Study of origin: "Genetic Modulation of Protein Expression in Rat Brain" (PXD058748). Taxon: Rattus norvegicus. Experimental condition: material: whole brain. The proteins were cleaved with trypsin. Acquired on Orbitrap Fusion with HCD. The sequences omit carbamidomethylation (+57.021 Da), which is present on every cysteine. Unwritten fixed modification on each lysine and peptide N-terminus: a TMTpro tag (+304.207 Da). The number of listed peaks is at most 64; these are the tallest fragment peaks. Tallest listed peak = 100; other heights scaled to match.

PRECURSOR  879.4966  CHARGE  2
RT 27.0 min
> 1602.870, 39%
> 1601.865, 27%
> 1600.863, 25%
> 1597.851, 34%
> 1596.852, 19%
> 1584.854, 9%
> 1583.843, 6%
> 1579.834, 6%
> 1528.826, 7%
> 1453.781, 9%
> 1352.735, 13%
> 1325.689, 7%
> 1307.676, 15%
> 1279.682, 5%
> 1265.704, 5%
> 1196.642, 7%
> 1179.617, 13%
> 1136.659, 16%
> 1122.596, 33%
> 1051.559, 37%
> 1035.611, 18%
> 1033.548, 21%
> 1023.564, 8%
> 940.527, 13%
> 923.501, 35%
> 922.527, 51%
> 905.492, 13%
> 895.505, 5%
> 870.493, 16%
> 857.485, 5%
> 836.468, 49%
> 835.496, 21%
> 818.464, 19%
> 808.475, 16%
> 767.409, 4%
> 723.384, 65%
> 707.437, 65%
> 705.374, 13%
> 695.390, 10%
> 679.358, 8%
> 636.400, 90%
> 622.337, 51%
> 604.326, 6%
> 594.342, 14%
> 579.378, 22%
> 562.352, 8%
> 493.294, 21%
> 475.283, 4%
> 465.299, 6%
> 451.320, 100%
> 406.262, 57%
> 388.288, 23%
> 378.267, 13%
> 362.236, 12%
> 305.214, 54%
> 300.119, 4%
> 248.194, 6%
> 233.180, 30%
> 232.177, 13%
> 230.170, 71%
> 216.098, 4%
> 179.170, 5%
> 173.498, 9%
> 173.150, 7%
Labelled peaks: y(1) +K at 451.32, y(2) +Q at 579.38, y(3) +G at 636.40, y(4) +A at 707.44, y(5) +Q at 835.50, y(6) +S at 922.53, y(7) +L at 1035.61, y(8) +T at 1136.66, y(9) +E at 1265.70, y(10) +S at 1352.74, b(1) +T at 406.26, b(2) +S at 493.29, b(3) +E at 622.34, b(4) +T at 723.38, b(5) +L at 836.47, b(6) +S at 923.50, b(7) +Q at 1051.56, b(8) +A at 1122.60, b(9) +G at 1179.62, b(10) +Q at 1307.68, y(2)-17 at 562.35, b(2)-18 at 475.28, b(3)-18 at 604.33, b(4)-18 at 705.37, b(5)-18 at 818.46, b(6)-18 at 905.49, b(7)-18 at 1033.55, a(1) at 378.27, a(2) at 465.30, a(3) at 594.34, a(4) at 695.39, a(5) at 808.48, a(6) at 895.51, a(7) at 1023.56, a(10) at 1279.68, p-18(2+) at 870.49, int. SQ at 216.10, whole tag at 305.21
ID: TSETLSQAGQK (prob. 0.99)
Formula: C62[13C]14H130N16[15N]4O26 | Precursor mass error: -1.7 ppm | Share of listed intensity explained: 71% | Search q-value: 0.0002 | Source protein: Tumor protein D52 (Tpd52, A0ABK0LBP7) | Protein positions: 237-247 | Species: Rattus norvegicus | Measured neutral mass: 1756.979 Da